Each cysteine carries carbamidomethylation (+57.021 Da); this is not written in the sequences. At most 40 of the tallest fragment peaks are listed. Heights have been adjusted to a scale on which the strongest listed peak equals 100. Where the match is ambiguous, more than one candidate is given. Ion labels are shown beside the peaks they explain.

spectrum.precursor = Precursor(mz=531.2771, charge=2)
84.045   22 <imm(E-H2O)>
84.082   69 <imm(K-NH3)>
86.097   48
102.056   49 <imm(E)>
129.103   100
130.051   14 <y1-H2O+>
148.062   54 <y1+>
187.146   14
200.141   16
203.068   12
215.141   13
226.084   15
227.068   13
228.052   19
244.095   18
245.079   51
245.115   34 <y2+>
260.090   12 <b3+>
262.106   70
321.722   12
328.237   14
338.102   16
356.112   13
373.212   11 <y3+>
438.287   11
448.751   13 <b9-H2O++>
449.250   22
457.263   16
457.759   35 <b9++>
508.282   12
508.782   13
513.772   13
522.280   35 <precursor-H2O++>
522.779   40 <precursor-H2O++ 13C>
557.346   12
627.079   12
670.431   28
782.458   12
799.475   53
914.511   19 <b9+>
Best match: SGDTTVKKPE
Assignment confidence: fairly confident
Close rivals: none in contention
Elemental formula: C44H76N12O18; Monoisotopic mass: 1060.5401 Da; Precursor mass error: -0.4 ppm; Share of listed intensity explained: 39%; Backbone bonds with an ion: 4 of 9; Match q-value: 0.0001

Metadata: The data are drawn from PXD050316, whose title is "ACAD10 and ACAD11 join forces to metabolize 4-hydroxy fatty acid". Organism of origin: Homo sapiens. Experimental condition: material: cell lysate affinity pull-down; extract: anti-HA pull-down. Proteins were subjected to digestion with Glu-C. These are HCD spectra acquired on Orbitrap Fusion Lumos.